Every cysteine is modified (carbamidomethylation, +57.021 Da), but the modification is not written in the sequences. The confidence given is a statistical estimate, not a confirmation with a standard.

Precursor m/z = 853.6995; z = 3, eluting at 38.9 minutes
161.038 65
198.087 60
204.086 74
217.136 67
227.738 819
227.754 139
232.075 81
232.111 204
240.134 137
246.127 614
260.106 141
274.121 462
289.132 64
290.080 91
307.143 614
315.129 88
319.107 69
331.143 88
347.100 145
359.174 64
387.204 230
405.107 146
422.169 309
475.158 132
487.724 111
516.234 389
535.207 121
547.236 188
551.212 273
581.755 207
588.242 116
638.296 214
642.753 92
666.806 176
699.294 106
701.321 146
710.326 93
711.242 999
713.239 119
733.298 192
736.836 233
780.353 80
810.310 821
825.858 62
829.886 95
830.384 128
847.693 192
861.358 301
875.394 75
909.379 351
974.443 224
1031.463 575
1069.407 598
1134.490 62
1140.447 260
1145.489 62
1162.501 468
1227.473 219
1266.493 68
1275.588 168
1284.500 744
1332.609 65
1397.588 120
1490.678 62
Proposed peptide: CILCGEQLGMLGSACVVCEDCK (0.99)
Modifications: only the fixed ones | Formula: C101H171N29O36S6 | Theoretical neutral mass: 2558.0766 Da | Bonds covered: 18 of 21 | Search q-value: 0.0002 | Stretches of unproven order: C1-I2, G5-E6, C21-K22
Labelled peaks: 232.08 = int(AC); 232.11 = int(CV-28); 246.13 = a2; 260.11 = int(CV); 274.12 = b2; 289.13 = y2-18; 290.08 = int(CE); 307.14 = y2; 315.13 = int(GEQ); 319.11 = int(SAC); 331.14 = int(LCG); 347.10 = int(CGE); 359.17 = int(CVV); 387.20 = b3; 405.11 = int(CED); 422.17 = y3; 475.16 = int(CGEQ); 535.21 = y8^2; 547.24 = b4; 551.21 = y4; 642.75 = y11^2; 699.29 = y12^2; 711.24 = y5; 733.30 = b6; 810.31 = y6; 847.69 = prec-18^3; 861.36 = b7; 909.38 = y7; 974.44 = b8; 1031.46 = b9; 1069.41 = y8; 1134.49 = y20-18^2; 1140.45 = y9; 1162.50 = b10; 1227.47 = y10; 1266.49 = y11-18; 1275.59 = b11; 1284.50 = y11; 1332.61 = b12; 1397.59 = y12; 1490.68 = b14

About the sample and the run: The proteins were cleaved with trypsin. The peptide ions were fragmented by HCD.